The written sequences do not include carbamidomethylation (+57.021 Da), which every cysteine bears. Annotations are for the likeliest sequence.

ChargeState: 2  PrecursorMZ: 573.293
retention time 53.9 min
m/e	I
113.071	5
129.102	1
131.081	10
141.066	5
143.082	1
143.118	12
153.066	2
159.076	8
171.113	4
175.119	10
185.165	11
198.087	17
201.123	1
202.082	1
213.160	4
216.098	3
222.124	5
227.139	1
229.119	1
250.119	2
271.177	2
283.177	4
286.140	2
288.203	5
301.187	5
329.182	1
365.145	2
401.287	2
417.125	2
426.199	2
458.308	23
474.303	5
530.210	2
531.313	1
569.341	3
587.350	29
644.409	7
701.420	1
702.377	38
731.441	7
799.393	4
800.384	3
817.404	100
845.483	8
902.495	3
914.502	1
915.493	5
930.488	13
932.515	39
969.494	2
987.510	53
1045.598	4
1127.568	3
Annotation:
175.12 y1
288.20 y2
401.29 y3
458.31 y4
587.35 y5
702.38 y6
817.40 y7
930.49 y8
987.51 y9
159.08 b2
216.10 b3
329.18 b4
271.18 y2-NH3
569.34 y5-H2O
799.39 y7-H2O
800.38 y7-NH3
969.49 y9-H2O
141.07 b2-H2O
198.09 b3-H2O
426.20 b5-H2O
131.08 a2
301.19 a4
143.12 internal-GL-CO
171.11 internal-GL
201.12 internal-LD-CO
229.12 internal-LD
286.14 internal-GLD
417.13 internal-DDEG
Call: GTGLDDEGLIR
Certainty: 0.99
Molecular formula: C47H80N14O19
Bonds covered: 9 of 10
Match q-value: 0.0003
Precursor neutral mass: 1144.571 Da
Residues whose order the peaks leave open: G1-T2
Further peaks fit a co-eluting peptide: VLSNSGISVIR, 2+, precursor 572.84. Ions: b2 213.16, y4 474.30, y6 644.41, y7 731.44, y8 845.48, y9 932.52, y10 1045.60

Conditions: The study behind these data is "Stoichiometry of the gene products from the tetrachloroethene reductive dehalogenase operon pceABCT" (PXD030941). The protease here was trypsin. Acquisition was done on Orbitrap Exploris 480.